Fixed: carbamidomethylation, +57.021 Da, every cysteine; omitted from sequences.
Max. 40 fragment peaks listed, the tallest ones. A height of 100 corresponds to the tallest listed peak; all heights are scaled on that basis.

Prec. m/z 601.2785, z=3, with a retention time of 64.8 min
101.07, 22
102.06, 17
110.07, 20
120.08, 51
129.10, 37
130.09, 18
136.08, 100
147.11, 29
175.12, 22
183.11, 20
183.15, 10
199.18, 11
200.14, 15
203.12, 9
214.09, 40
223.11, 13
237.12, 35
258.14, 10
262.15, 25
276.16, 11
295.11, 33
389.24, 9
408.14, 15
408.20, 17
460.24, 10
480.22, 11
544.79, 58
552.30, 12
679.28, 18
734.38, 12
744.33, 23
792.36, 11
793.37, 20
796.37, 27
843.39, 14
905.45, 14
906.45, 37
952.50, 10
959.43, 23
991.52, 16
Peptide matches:
#1 TFVH[+15.9949]ENVYDEYLEK	70%
Marked peaks: immonium E at 102.06, immonium H at 110.07, immonium F at 120.08, y1-H2O at 129.10, y1-NH3 at 130.09, immonium Y at 136.08, y1 at 147.11, y2-H2O at 258.14, y2 at 276.16, y3 at 389.24, internal YDE at 408.14, y7++ at 480.22, y4 at 552.30, b6 at 744.33, y6 at 796.37, b7 at 843.39, y7 at 959.43

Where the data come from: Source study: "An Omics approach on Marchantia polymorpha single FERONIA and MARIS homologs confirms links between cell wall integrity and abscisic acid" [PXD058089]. Sample: Marchantia polymorpha. The sample: run type: fraction series; material: thallus with rhizoids; pooled conditions: Tak-1, Tak-2, Mpfer-1, Mpmri-1; extract: strong cation exchange fractionation; fraction: SCX fraction 8. The digesting enzyme was trypsin. MS2 spectra: HCD, acquired on Q Exactive Plus.